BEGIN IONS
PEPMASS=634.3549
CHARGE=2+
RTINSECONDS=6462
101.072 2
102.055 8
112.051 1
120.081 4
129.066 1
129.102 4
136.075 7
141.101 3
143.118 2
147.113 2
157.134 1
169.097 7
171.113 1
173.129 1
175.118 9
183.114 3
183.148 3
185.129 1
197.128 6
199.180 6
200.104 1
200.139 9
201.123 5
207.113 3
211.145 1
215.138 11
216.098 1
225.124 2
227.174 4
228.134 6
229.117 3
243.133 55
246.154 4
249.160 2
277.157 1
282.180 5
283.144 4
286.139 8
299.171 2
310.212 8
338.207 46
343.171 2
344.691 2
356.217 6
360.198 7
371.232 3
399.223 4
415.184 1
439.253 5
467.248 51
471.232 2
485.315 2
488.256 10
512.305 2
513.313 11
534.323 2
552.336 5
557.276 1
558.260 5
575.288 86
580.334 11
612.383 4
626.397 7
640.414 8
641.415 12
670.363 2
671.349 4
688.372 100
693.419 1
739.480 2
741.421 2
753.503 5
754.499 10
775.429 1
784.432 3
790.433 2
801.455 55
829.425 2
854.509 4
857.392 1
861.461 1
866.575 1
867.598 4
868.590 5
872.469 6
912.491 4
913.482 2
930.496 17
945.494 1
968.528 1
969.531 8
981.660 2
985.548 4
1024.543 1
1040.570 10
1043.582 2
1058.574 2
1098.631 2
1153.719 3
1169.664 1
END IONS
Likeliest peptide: [-17.0265]-QILEIISQNAR
Estimated confidence: 0.99
Modified residues: cyclisation to pyroglutamate on the N-terminus
Elemental formula: C55H94N16O18
Calculated monoisotopic mass: 1266.6932 Da
Error: +1.6 ppm
Backbone bonds with an ion: 9 of 10
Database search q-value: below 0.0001
Labelled peaks: y_6 at 688.372 | y_5 at 575.288 | internal LE at 243.133 | y_7 at 801.455 | b_4 at 467.248 | b_3 at 338.207 | y_8 at 930.496 | internal LE-CO at 215.138 | b_5 at 580.334 | y_4 at 488.256 | y_1 at 175.118 | imm E at 102.055 | a_3 at 310.212 | y_3 at 360.198 | internal ILE at 356.217 | a_2 at 197.128 | internal IL-CO at 199.180 | a_4 at 439.253 | a_5 at 552.336 | y_5-NH3 at 558.260 | internal IS at 201.123 | y_6-NH3 at 671.349 | y_2 at 246.154 | y_8-H2O at 912.491 | internal IL at 227.174 | b_2-H2O at 207.113 | internal IS-H2O at 183.114 | y_7-NH3 at 784.432 | b_2 at 225.124 | y_6^2 at 344.691 | y_4-NH3 at 471.232 | y_6-H2O at 670.363 | imm Q at 101.072 | y_3-NH3 at 343.171 | y_9 at 1043.582 | internal IS-CO at 173.129 | b_6 at 693.419 | y_5-H2O at 557.276 | internal SQ at 216.098
Likely co-fragmented peptide: IGDLILPIAAIR/2 at m/z 632.90, with b_2 at 171.113 | b_3 at 286.139 | b_4 at 399.223 | b_5 at 512.305 | y_6 at 640.414 | y_8 at 866.575

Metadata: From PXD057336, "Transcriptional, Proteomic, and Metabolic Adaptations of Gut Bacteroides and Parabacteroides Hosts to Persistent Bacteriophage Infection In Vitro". The digesting enzyme was trypsin. The spectra come from Orbitrap Exploris 480, and fragmentation was by HCD.